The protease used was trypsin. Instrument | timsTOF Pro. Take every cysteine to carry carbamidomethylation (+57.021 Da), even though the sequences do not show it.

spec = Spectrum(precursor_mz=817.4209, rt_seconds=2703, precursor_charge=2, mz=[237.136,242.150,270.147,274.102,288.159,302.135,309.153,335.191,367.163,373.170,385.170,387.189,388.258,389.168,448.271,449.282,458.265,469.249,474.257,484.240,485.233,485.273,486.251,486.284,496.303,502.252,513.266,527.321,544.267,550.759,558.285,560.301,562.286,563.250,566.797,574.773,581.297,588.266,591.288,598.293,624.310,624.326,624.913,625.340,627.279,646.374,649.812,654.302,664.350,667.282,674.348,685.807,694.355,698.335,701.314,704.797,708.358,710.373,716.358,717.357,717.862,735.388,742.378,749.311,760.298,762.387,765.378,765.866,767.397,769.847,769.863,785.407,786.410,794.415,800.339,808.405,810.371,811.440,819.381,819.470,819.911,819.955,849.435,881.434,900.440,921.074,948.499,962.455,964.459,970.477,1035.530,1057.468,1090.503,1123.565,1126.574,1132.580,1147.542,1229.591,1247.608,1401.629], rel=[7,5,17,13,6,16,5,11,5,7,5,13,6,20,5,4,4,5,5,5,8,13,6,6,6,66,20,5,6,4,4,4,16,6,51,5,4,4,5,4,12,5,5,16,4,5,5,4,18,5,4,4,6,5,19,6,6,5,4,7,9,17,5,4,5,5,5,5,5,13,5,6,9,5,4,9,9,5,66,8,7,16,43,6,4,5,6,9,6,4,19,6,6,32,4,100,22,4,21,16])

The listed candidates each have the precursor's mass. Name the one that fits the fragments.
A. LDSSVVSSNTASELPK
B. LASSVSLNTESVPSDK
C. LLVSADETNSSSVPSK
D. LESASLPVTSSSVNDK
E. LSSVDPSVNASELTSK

Option E. The matched b and y ions number 4 for A, 1 for B, 0 for C, 1 for D and 16 for E.

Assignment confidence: firm, 99%
Annotated peaks:
* 270.15 = b3-H2O
* 288.16 = b3
* 335.19 = y3
* 389.17 = internal SSVD
* 448.27 = y4
* 474.26 = a5
* 484.24 = b5-H2O
* 502.25 = b5
* 558.29 = y11-NH3++
* 560.30 = y5-NH3
* 566.80 = y11++
* 581.30 = b6-H2O
* 624.31 = y12++
* 664.35 = y6
* 708.36 = y14-H2O++
* 717.36 = y14++
* 717.86 = y14++ isotope
* 735.39 = y7
* 767.40 = b8-H2O
* 785.41 = b8
* 808.41 = p-H2O++
* 849.44 = y8
* 881.43 = b9-H2O
* 948.50 = y9
* 970.48 = b10
* 1035.53 = y10
* 1132.58 = y11
* 1229.59 = y12-H2O
* 1247.61 = y12
Apparently also in the isolation window: VSDAIGQACDEVIAGK, charge 2, m/z 816.90; its peaks: b3 302.14, b4 373.17, y4 388.26, y9 962.46, y11 1147.54